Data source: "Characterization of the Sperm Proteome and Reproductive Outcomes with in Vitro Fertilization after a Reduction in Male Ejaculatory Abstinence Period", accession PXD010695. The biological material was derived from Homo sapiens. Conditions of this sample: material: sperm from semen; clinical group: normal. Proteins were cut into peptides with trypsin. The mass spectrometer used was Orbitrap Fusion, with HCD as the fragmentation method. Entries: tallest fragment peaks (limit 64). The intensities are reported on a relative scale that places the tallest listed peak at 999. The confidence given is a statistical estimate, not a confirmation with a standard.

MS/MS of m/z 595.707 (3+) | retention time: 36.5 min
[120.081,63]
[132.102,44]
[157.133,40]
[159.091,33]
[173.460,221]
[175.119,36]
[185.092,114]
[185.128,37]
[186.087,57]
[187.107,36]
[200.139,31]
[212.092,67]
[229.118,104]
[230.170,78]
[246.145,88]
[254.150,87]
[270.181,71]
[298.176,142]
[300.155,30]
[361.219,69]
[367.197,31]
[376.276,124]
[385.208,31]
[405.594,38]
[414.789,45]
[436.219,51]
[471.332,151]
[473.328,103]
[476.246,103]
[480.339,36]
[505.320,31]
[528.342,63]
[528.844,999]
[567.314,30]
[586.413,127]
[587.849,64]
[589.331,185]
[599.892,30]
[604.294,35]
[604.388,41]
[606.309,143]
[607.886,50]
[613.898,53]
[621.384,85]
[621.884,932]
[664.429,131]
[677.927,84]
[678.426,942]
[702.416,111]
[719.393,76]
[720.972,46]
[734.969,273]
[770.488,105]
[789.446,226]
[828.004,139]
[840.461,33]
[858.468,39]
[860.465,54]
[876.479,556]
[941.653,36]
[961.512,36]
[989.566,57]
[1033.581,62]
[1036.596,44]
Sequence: [TMT6plex]-K[TMT6plex]QLLDWLLANL
Conf.: near certain, 99%
Mods: a TMT 6/10/11-plex tag on the N-terminus and a TMT 6/10/11-plex tag on K1 | Molecular formula: C79[13C]8H143N17[15N]2O20 | Monoisotopic mass: 1784.0966 Da | Intensity explained: 49% | Bond coverage: 8 of 10 | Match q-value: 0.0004 | Taxon: Homo sapiens | Observed mass: 1784.099 Da
Assigned peaks:
[120.081,63] <n/a>
[132.102,44] <y1>
[157.133,40] <internal LA-CO>
[159.091,33] <Imm-W>
[173.460,221] <n/a>
[175.119,36] <n/a>
[185.092,114] <n/a>
[185.128,37] <internal LA>
[186.087,57] <internal AN>
[187.107,36] <n/a>
[200.139,31] <n/a>
[212.092,67] <n/a>
[229.118,104] <y2-NH3>
[230.170,78] <cleaved tag>
[246.145,88] <y2>
[254.150,87] <n/a>
[270.181,71] <n/a>
[298.176,142] <n/a>
[300.155,30] <y3-NH3>
[361.219,69] <n/a>
[367.197,31] <n/a>
[376.276,124] <n/a>
[385.208,31] <n/a>
[405.594,38] <n/a>
[414.789,45] <b3++>
[436.219,51] <n/a>
[471.332,151] <b4++>
[473.328,103] <n/a>
[476.246,103] <n/a>
[480.339,36] <n/a>
[505.320,31] <n/a>
[528.342,63] <n/a>
[528.844,999] <b5++>
[567.314,30] <n/a>
[586.413,127] <n/a>
[587.849,64] <n/a>
[589.331,185] <n/a>
[599.892,30] <n/a>
[604.294,35] <n/a>
[604.388,41] <n/a>
[606.309,143] <n/a>
[607.886,50] <n/a>
[613.898,53] <n/a>
[621.384,85] <n/a>
[621.884,932] <b6++>
[664.429,131] <n/a>
[677.927,84] <n/a>
[678.426,942] <b7++>
[702.416,111] <n/a>
[719.393,76] <n/a>
[720.972,46] <n/a>
[734.969,273] <b8++>
[770.488,105] <b9++>
[789.446,226] <n/a>
[828.004,139] <n/a>
[840.461,33] <n/a>
[858.468,39] <n/a>
[860.465,54] <n/a>
[876.479,556] <n/a>
[941.653,36] <b4>
[961.512,36] <n/a>
[989.566,57] <n/a>
[1033.581,62] <n/a>
[1036.596,44] <n/a>